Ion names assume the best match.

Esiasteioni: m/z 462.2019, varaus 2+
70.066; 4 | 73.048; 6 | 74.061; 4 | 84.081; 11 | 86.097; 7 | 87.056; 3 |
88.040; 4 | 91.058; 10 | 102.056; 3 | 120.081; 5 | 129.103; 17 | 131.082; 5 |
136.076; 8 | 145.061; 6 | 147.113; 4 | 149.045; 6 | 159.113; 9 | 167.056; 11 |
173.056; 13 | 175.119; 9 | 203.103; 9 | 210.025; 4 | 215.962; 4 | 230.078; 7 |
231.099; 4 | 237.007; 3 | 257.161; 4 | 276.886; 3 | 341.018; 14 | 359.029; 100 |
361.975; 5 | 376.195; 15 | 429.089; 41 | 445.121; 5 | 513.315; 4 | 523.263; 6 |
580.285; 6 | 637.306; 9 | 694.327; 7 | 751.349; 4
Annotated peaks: {"175.119": "y1", "376.195": "y4", "523.263": "y5", "580.285": "y6", "637.306": "y7", "694.327": "y8", "751.349": "y9", "173.056": "b2", "230.078": "b3", "88.040": "a1", "145.061": "a2", "120.081": "immonium F"}
First choice: DGGGGGFGGSR (99%)
PTMs: none | Molecular formula: C36H54N14O15 | Calculated mass: 922.3893 Da | Precursor mass error: -0.1 ppm | Explained intensity: 23% | Bonds covered: 7 of 10 | Organism: Ectocarpus siliculosus | Neutral mass: 922.389 Da | Order not shown by the fragments: D1-G2, G8-S10

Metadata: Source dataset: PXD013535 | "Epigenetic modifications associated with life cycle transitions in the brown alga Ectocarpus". The biological material was derived from Ectocarpus siliculosus. Proteins were digested with trypsin. Fragmentation was carried out by HCD, with Q Exactive HF-X as the instrument.